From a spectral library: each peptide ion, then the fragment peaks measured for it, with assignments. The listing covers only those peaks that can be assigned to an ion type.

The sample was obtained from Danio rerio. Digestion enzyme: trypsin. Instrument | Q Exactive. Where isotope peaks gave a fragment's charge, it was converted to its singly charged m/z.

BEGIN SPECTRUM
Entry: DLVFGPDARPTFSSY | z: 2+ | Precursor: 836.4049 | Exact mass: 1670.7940
	120.081   0.56 <imm. F>
	136.076   0.35 <imm. Y>
	155.081   0.05 <int(GP)>
	175.071   0.05 <int(SS)>
	182.081   0.13 <y1>
	185.092   0.05 <int(PD-CO)>
	201.123   0.67 <a2>
	213.087   0.05 <int(PD)>
	219.149   0.08 <int(VF-CO)>
	229.118   1.00 <b2>
	235.107   0.05 <int(FS)>
	247.144   0.05 <int(VF)>
	269.111   0.18 <y2>
	304.163   0.04 <int(VFG)>
	328.186   0.43 <b3>
	570.768   0.09 <y10²⁺>
	701.308   0.07 <y6>
	857.403   0.07 <y7>
	928.453   0.49 <y8>
	1140.527   0.39 <y10>
	1197.551   0.71 <y11>
	1344.618   0.66 <y12>
END SPECTRUM
Probability: 99%

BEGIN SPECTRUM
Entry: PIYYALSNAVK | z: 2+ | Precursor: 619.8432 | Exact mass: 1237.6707
	129.103   0.14 <y1-H2O>
	130.086   0.08 <y1-NH3>
	136.076   0.34 <imm. Y>
	147.113   0.19 <y1>
	183.149   1.00 <a2>
	211.144   0.41 <b2>
	246.180   0.05 <y2>
	374.208   0.10 <b3>
	518.290   0.08 <y5>
	631.375   0.07 <y6>
	702.416   0.14 <y7>
	865.484   0.20 <y8>
	1028.541   0.44 <y9>
	1141.610   0.10 <y10>
END SPECTRUM
Probability: 99%

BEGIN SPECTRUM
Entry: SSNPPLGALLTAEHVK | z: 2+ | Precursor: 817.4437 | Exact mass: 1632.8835
	102.055   0.03 <imm. E>
	110.071   0.06 <imm. H>
	129.102   0.04 <y1-H2O>
	147.113   0.05 <y1>
	242.150   0.02 <int(LGA)>
	246.181   0.02 <y2>
	383.239   0.03 <y3>
	512.282   0.02 <y4>
	583.318   0.02 <y5>
	624.871   0.03 <y12²⁺>
	684.368   0.12 <y6>
	797.451   0.06 <y7>
	981.571   0.03 <y9>
	1038.594   0.11 <y10>
	1248.729   0.16 <y12>
	1345.782   1.00 <y13>
END SPECTRUM
Probability: 90%

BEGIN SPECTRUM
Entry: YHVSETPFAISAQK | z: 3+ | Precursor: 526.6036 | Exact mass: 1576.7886
	101.071   0.14 <imm. Q>
	102.055   0.15 <imm. E>
	110.071   0.79 <imm. H>
	120.081   0.31 <imm. F>
	129.102   0.45 <y1-H2O>
	130.086   0.20 <y1-NH3>
	136.076   0.12 <imm. Y>
	141.066   0.10 <int(SA-H2O)>
	147.113   0.57 <y1>
	157.133   0.18 <int(AI-CO)>
	159.076   0.15 <int(SA)>
	173.129   0.14 <int(IS-CO)>
	183.113   0.07 <int(IS-H2O)>
	185.128   0.10 <int(AI)>
	200.102   0.11 <int(AQ)>
	201.124   0.12 <int(IS)>
	217.133   0.36 <int(PF-CO)>
	237.135   0.13 <int(HV)>
	245.128   0.14 <int(PF)>
	257.161   0.17 <y2-H2O>
	258.144   0.22 <y2-NH3>
	275.171   0.24 <y2>
	287.136   0.14 <int(SAQ)>
	301.130   0.98 <b2>
	316.166   0.14 <int(PFA)>
	346.209   0.14 <y3>
	400.197   0.45 <b3>
	431.245   0.27 <y8²⁺>
	433.240   0.89 <y4>
	487.228   0.07 <b4>
	546.325   0.30 <y5>
	616.274   0.20 <b5>
	617.362   1.00 <y6>
	699.311   0.65 <b6-H2O>
	717.318   0.73 <b6>
	764.430   0.56 <y7>
	861.481   0.22 <y8>
	961.443   0.09 <b8>
END SPECTRUM
Probability: 99%

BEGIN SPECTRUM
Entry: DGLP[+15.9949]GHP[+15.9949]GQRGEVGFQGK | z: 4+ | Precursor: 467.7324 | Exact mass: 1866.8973
	101.071   0.06 <imm. Q>
	102.055   0.07 <imm. E>
	110.071   0.60 <imm. H>
	120.081   0.12 <imm. F>
	129.102   0.28 <y1-H2O>
	130.086   0.12 <y1-NH3>
	143.081   0.06 <int(P[+15.9949]G-CO)>
	145.061   0.07 <a2>
	147.113   0.24 <y1>
	159.076   0.18 <int(GE-CO)>
	171.076   0.06 <int(P[+15.9949]G)>
	173.055   0.09 <b2>
	186.123   0.04 <y2-H2O>
	187.071   0.18 <int(GE)>
	195.088   0.07 <int(GH)>
	204.134   0.18 <y2>
	240.134   0.09 <y4²⁺>
	258.145   0.06 <a3>
	308.135   0.18 <int(P[+15.9949]GH)>
	315.166   0.05 <y3-NH3>
	318.177   0.04 <y6²⁺>
	332.192   0.04 <y3>
	536.279   0.04 <y5>
	617.276   0.06 <b12²⁺>
	735.371   0.05 <y14²⁺>
	1104.511   0.05 <b11>
	1162.594   0.06 <y11>
	1258.614   0.09 <y12-NH3>
	1275.641   1.00 <y12>
	1394.688   0.10 <y13-H2O>
	1412.701   0.34 <y13>
	1469.716   0.04 <y14>
	1582.769   0.86 <y15>
END SPECTRUM
Probability: 85%